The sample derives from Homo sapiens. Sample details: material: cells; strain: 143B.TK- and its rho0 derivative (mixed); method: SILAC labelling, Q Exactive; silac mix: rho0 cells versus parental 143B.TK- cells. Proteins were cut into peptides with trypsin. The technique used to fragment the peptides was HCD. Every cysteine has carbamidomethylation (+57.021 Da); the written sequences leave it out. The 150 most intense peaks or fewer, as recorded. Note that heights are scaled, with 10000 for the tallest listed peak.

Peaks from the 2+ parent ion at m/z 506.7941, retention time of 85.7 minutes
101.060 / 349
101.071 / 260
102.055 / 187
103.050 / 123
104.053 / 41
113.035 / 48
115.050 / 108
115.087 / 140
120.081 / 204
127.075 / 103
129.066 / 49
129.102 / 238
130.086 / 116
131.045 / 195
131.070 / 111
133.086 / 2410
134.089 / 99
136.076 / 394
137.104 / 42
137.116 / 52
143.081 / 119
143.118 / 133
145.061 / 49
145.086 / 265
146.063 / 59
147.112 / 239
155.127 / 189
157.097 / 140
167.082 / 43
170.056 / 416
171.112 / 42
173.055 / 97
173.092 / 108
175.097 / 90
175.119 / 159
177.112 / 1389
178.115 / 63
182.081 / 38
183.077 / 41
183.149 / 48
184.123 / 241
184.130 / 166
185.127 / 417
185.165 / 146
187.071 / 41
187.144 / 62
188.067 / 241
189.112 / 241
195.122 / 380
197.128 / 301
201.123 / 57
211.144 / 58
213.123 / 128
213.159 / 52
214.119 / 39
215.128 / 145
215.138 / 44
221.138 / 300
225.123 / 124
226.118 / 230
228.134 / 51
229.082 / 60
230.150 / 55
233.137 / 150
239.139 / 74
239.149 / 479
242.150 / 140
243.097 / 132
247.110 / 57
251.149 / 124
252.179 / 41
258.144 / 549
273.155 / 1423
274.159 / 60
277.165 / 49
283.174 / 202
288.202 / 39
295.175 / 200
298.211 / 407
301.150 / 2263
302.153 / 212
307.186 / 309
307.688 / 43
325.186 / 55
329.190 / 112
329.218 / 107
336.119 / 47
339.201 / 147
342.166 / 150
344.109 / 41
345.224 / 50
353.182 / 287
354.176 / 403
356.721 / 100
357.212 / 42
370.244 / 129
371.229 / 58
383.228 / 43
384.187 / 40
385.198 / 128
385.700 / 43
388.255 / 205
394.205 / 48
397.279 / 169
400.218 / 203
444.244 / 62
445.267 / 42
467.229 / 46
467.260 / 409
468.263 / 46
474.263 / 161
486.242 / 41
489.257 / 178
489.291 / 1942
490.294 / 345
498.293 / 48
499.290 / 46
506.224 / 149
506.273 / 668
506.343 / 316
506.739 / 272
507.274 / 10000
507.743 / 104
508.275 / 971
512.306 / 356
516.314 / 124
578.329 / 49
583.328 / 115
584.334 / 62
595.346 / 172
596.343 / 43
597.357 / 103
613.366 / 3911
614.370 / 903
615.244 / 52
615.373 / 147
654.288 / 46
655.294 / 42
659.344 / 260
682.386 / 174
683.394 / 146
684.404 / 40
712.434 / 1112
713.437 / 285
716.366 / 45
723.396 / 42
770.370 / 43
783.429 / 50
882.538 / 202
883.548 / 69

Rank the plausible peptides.
(carb)-SGLVPQQIK
Posterior probability: 0.99
Competing matches: -

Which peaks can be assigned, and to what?
101.07 immonium Q, 103.05 a1, 129.10 y1-H2O, 130.09 y1-NH3, 131.05 b1, 147.11 y1, 170.06 b2-H2O, 188.07 b2, 273.16 a3, 274.16 a3 iso1, 301.15 b3, 302.15 b3 iso1, 307.19 y5 2+, 307.69 y5 2+ iso1, 325.19 VPQ internal, 354.18 PQQ internal, 356.72 y6 2+, 370.24 y3-H2O, 371.23 y3-NH3, 388.26 y3, 400.22 b4, 467.26 PQQI internal, 468.26 PQQI internal iso1, 499.29 y4-NH3, 516.31 y4, 613.37 y5, 614.37 y5 iso1, 615.37 y5 iso2, 712.43 y6, 713.44 y6 iso1, 882.54 y8, 883.55 y8 iso1

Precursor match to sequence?
Theory gives m/z 506.7929; the error is then +2.3 ppm.